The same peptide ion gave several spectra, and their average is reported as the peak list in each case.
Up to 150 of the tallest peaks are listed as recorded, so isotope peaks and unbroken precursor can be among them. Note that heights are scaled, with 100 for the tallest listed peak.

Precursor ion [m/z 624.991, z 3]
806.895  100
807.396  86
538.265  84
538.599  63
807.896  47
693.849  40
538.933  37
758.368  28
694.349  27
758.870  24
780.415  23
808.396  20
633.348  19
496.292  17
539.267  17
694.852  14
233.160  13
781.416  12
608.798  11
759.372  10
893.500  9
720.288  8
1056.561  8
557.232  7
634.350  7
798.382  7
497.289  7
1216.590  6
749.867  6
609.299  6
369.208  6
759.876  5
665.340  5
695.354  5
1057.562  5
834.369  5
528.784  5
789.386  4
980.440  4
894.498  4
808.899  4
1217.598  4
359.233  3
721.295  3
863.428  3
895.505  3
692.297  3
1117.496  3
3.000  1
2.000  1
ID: FIPEGLC[Carbamidomethyl]YIFHHLAR
Match probability: 0.99
Backbone bonds with an ion: 12 of 14
Fragment ions: 359.233 is y(3), 496.292 is y(4), 633.348 is y(5), 780.415 is y(6), 893.500 is y(7), 1056.561 is y(8), 528.784 is y(8)++, 1216.590 is y(9), 608.798 is y(9)++, 665.340 is y(10)++, 693.849 is y(11)++, 758.368 is y(12)++, 806.895 is y(13)++, 538.265 is y(13)+++, 863.428 is y(14)++, 980.440 is b(8), 798.382 is y(13)-NH3++, 233.160 is a(2), 557.232 is PEGLC[Carbamidomethyl] internal, 720.288 is PEGLC[Carbamidomethyl]Y internal, 497.289 is y(4) isotope, 538.599 is y(13)+++ isotope, 538.933 is y(13)+++ 2nd isotope, 539.267 is y(13)+++ 3rd isotope, 609.299 is y(9)++ isotope, 634.350 is y(5) isotope, 694.349 is y(11)++ isotope, 694.852 is y(11)++ 2nd isotope, 695.354 is y(11)++ 3rd isotope, 721.295 is PEGLC[Carbamidomethyl]Y internal isotope, 758.870 is y(12)++ isotope, 759.372 is y(12)++ 2nd isotope, 759.876 is y(12)++ 3rd isotope, 781.416 is y(6) isotope, 807.396 is y(13)++ isotope, 807.896 is y(13)++ 2nd isotope, 808.396 is y(13)++ 3rd isotope, 894.498 is y(7) isotope, 895.505 is y(7) 2nd isotope, 1057.562 is y(8) isotope, 1217.598 is y(9) isotope

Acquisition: The analysed material came from Zea mays. Ions fragmented via CID.